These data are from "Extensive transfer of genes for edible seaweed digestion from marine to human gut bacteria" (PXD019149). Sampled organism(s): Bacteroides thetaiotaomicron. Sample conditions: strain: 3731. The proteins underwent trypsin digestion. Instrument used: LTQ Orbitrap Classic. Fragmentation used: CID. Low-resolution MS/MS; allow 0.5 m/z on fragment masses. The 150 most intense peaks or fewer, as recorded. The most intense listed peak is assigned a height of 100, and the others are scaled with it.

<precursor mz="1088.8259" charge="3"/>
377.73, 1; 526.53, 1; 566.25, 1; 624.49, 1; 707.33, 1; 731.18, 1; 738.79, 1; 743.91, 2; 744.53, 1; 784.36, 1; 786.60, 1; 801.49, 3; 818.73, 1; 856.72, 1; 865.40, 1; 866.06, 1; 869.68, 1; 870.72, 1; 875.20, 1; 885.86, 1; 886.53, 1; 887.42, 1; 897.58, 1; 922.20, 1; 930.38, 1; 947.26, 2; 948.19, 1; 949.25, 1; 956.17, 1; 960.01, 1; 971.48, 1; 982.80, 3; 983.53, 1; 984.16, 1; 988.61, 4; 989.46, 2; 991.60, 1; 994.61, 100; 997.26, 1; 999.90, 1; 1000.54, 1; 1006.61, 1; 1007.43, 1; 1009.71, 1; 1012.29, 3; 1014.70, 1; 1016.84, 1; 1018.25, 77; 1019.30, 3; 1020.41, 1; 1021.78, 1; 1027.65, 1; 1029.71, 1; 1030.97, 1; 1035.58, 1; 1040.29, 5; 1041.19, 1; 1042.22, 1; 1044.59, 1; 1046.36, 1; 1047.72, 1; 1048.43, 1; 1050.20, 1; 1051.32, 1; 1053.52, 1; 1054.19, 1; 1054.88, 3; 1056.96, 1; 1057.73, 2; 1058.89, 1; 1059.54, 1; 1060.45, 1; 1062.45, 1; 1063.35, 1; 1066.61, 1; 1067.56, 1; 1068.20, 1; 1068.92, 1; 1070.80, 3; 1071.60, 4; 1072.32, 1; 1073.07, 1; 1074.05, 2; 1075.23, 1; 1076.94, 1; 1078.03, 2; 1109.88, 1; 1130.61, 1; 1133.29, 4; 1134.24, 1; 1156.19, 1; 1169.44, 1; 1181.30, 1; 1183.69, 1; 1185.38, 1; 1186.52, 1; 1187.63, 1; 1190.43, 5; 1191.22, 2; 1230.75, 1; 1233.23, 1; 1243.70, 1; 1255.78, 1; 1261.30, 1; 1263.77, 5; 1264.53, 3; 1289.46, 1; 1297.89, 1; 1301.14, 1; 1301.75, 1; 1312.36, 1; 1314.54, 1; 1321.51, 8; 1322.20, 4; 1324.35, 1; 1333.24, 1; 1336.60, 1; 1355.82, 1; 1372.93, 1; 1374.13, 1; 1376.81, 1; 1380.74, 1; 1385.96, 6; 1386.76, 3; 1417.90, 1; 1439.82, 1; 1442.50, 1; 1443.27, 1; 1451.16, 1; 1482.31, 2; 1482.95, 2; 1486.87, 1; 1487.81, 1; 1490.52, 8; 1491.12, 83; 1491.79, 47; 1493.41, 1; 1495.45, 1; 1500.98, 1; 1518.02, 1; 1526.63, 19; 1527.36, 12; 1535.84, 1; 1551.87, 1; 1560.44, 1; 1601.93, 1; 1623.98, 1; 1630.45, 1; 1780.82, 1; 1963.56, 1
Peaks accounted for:
y14++: 743.91
y17++ +YEN: 947.26
y19++ +DA: 1040.29
y20++ +W: 1133.29
y21++ +N: 1190.43
y22++ +F: 1263.77
y23++ +D: 1321.51
y24++ +E: 1385.96
y26++ +PI: 1491.12
y26+++: 994.61
y27++ +A: 1526.63
b18++ or y27+++: 1018.25
Interpretation: NVAPIEDFNWDAYENGEAVTSASHEELEK
Confidence: very likely
PTMs: none; Calculated monoisotopic mass: 3263.4531 Da; Error: +0.8 ppm; Backbone bonds with an ion: 10 of 28; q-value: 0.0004; Measured neutral mass: 3263.456 Da; Order not shown by the fragments: N1-V2, P4-I5, D11-A12, Y13-N15, G16-K29